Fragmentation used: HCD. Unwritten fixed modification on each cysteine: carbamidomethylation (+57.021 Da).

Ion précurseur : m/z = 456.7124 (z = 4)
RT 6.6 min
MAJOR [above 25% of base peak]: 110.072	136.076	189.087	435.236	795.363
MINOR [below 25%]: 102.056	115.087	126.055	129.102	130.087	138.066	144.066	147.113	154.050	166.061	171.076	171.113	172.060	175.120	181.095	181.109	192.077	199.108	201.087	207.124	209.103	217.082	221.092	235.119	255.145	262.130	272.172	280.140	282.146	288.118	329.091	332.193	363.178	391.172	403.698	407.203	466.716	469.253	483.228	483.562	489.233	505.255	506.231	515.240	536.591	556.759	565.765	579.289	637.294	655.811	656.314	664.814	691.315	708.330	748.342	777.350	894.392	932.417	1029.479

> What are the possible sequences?
SEAAHPTTPHSASDYPR
Match confidence: very strong

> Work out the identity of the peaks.
175.120  y1
272.172  y2
435.236  y3
637.294  y5
708.330  y6
932.417  y8
466.716  y8(2+)
565.765  y10(2+)
664.814  y12(2+)
489.233  y13(3+)
536.591  y15(3+)
217.082  b2
288.118  b3
795.363  b8
1029.479  b10
515.240  b10(2+)
255.145  y2-17
556.759  y10-18(2+)
655.811  y12-18(2+)
777.350  b8-18
506.231  b10-18(2+)
189.087  a2
171.113  PT-28 internal
181.109  AH-28 internal
199.108  PT internal
201.087  EA internal
207.124  HP-28 internal
209.103  AH internal
235.119  HP internal
280.140  AAH internal
407.203  AHPT internal
102.056  imm E
110.072  imm H
136.076  imm Y
656.314  y12-18(2+) iso1

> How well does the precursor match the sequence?
Theoretical m/z = 456.7131, thus error = -1.6 ppm.

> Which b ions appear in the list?
b2, b3, b8 and b10.

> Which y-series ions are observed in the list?
y1, y2, y3, y5, y6, y8, y10, y12, y13 and y15.